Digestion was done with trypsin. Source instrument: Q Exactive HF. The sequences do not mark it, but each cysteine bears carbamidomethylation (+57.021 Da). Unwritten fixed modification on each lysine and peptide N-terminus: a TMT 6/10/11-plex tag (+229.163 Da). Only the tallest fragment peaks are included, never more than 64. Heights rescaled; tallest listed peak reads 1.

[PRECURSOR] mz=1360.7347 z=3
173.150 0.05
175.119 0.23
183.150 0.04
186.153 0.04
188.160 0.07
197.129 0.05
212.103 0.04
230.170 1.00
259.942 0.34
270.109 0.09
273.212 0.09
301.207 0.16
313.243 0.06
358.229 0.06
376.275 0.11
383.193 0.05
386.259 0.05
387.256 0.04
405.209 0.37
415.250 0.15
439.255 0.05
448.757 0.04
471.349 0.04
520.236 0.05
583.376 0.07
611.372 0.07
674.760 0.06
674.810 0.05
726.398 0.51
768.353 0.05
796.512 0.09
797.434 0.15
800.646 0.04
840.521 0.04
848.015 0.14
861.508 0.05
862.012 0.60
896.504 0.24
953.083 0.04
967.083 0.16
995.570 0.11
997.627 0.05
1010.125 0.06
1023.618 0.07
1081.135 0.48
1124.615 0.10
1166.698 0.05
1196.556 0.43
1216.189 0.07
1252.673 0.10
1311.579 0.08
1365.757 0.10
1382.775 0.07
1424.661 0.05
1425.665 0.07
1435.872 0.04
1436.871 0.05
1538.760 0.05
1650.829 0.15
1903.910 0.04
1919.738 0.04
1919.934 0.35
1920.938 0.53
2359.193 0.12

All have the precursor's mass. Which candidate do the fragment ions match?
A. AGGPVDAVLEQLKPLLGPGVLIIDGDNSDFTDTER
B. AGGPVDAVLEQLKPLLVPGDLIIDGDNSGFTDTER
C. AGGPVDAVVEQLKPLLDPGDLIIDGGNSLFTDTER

AGGPVDAVVEQLKPLLDPGDLIIDGGNSLFTDTER, choice C.

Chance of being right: 0.99
Peak labels:
m/z 175.119: y1
m/z 197.129: internal PV
m/z 212.103: internal GGP
m/z 230.170: tag ion
m/z 270.109: internal DPG
m/z 273.212: a1
m/z 301.207: b1
m/z 358.229: b2
m/z 383.193: internal PVDA
m/z 387.256: a3
m/z 405.209: y3
m/z 415.250: b3
m/z 439.255: internal PLLD
m/z 471.349: internal LK
m/z 520.236: y4
m/z 583.376: a5
m/z 611.372: b5
m/z 726.398: b6
m/z 768.353: y6
m/z 797.434: b7
m/z 862.012: b13^2+
m/z 896.504: b8
m/z 967.083: b15^2+
m/z 995.570: b9
m/z 1023.618: b16^2+
m/z 1081.135: b17^2+
m/z 1124.615: b10
m/z 1196.556: y11
m/z 1252.673: b11
m/z 1311.579: y12
m/z 1365.757: b12
m/z 1424.661: y13
m/z 1425.665: y13 13C
m/z 1650.829: y15
m/z 1919.934: y18
m/z 1920.938: y18 13C